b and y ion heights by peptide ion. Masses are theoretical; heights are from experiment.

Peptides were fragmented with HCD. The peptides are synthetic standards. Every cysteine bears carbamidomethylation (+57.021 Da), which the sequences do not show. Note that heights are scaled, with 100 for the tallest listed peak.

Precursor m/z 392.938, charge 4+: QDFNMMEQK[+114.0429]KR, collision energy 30
175.119 <20.0> "y1+"
244.093 <19.0> "b2+"
273.180 <3.0> "y3++"
303.214 <17.0> "y2+"
337.209 <8.0> "y4++"
391.161 <20.0> "b3+"
401.730 <50.0> "y5++"
467.250 <100.0> "y6++"
505.204 <18.0> "b4+"
532.771 <23.0> "y7++"
545.352 <23.0> "y3+"
589.792 <6.0> "y8++"
636.245 <2.0> "b5+"
673.410 <27.0> "y4+"
802.453 <21.0> "y5+"
933.493 <5.0> "y6+"

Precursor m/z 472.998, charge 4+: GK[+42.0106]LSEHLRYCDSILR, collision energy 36
171.113 <4.0> "b3++"
175.119 <48.0> "y1+"
228.134 <39.0> "b2+"
288.203 <43.0> "y2+"
341.218 <5.0> "b3+"
401.287 <15.0> "y3+"
444.900 <50.0> "y10+++"
488.319 <58.0> "y4+"
516.924 <20.0> "y12+++"
541.774 <41.0> "y8++"
554.619 <6.0> "y13+++"
598.316 <87.0> "y9++"
603.346 <17.0> "y5+"
666.846 <71.0> "y10++"
731.367 <45.0> "y11++"
763.377 <6.0> "y6+"
774.883 <100.0> "y12++"
926.440 <21.0> "y7+"

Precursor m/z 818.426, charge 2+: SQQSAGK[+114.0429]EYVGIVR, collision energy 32
175.119 <22.0> "y1+"
216.098 <80.0> "b2+"
274.187 <20.0> "y2+"
344.156 <26.0> "b3+"
387.271 <7.0> "y3+"
431.188 <12.0> "b4+"
444.293 <61.0> "y4+"
502.226 <6.0> "b5+"
543.361 <24.0> "y5+"
567.817 <5.0> "y9++"
603.336 <3.0> "y10++"
646.852 <5.0> "y11++"
706.425 <44.0> "y6+"
710.881 <3.0> "y12++"
801.385 <8.0> "b7+"
835.467 <59.0> "y7+"
1077.605 <23.0> "y8+"
1134.627 <100.0> "y9+"
1205.664 <56.0> "y10+"
1292.696 <89.0> "y11+"
1420.754 <26.0> "y12+"

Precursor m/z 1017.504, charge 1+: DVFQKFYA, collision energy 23
215.103 <4.0> "b2+"
362.171 <12.0> "b3+"
490.230 <31.0> "b4+"
528.282 <19.0> "y4+"
618.325 <25.0> "b5+"
656.340 <12.0> "y5+"
765.393 <100.0> "b6+"
803.409 <15.0> "y6+"
902.477 <4.0> "y7+"
928.456 <86.0> "b7+"

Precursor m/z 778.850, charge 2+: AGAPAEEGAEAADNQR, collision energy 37
129.066 <11.0> "b2+"
175.119 <16.0> "y1+"
200.103 <7.0> "b3+"
297.156 <13.0> "b4+"
303.178 <8.0> "y2+"
368.193 <7.0> "b5+"
417.220 <72.0> "y3+"
497.235 <4.0> "b6+"
532.247 <17.0> "y4+"
603.284 <28.0> "y5+"
626.278 <2.0> "b7+"
674.322 <56.0> "y6+"
679.303 <11.0> "y13++"
803.364 <39.0> "y7+"
874.401 <26.0> "y8+"
931.423 <100.0> "y9+"
1060.465 <58.0> "y10+"
1189.508 <41.0> "y11+"
1260.545 <33.0> "y12+"
1357.598 <12.0> "y13+"

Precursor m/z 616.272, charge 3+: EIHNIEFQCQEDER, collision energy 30
175.119 <15.7> "y1+"
304.162 <63.9> "y2+"
338.648 <1.2> "y5++"
368.685 <4.8> "b6++"
380.193 <16.9> "b3+"
418.664 <10.8> "y6++"
419.188 <22.9> "y3+"
442.219 <8.4> "b7++"
482.693 <1.2> "y7++"
494.236 <39.8> "b4+"
506.248 <6.0> "b8++"
548.231 <49.4> "y4+"
556.227 <1.2> "y8++"
586.264 <1.2> "b9++"
607.320 <33.7> "b5+"
676.290 <59.0> "y5+"
677.291 <16.9> "y10++"
736.362 <77.1> "b6+"
836.320 <100.0> "y6+"
883.431 <28.9> "b7+"
964.379 <15.7> "y7+"
1011.489 <14.5> "b8+"
1111.447 <6.0> "y8+"

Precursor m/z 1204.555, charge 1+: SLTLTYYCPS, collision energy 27
201.123 <5.0> "b2+"
203.103 <43.0> "y2+"
302.171 <21.0> "b3+"
363.133 <100.0> "y3+"
415.255 <13.0> "b4+"
516.303 <35.0> "b5+"
526.197 <11.0> "y4+"
679.366 <30.0> "b6+"
689.260 <10.0> "y5+"
790.308 <10.0> "y6+"
842.429 <29.0> "b7+"
903.392 <3.0> "y7+"
1002.460 <22.0> "b8+"
1099.513 <2.0> "b9+"

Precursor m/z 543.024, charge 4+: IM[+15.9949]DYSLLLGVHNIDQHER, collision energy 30
175.119 <15.0> "y1+"
221.114 <3.0> "y3++"
261.127 <12.0> "b2+"
285.143 <7.0> "y4++"
304.162 <7.0> "y2+"
350.169 <3.0> "y8+++"
376.154 <9.0> "b3+"
402.199 <7.0> "y10+++"
439.893 <10.0> "y11+++"
441.220 <9.0> "y3+"
456.220 <7.0> "y7++"
477.588 <2.0> "y12+++"
515.283 <3.0> "y13+++"
524.750 <55.0> "y8++"
539.217 <2.0> "b4+"
569.279 <14.0> "y4+"
574.284 <11.0> "y9++"
598.648 <3.0> "y15+++"
602.794 <84.0> "y10++"
626.249 <13.0> "b5+"
659.337 <100.0> "y11++"
684.306 <16.0> "y5+"
686.002 <3.0> "y17+++"
715.879 <45.0> "y12++"
739.333 <20.0> "b6+"
772.421 <25.0> "y13++"
797.390 <12.0> "y6+"
815.937 <37.0> "y14++"
852.417 <8.0> "b7+"
897.468 <3.0> "y15++"
911.433 <24.0> "y7+"
1048.492 <9.0> "y8+"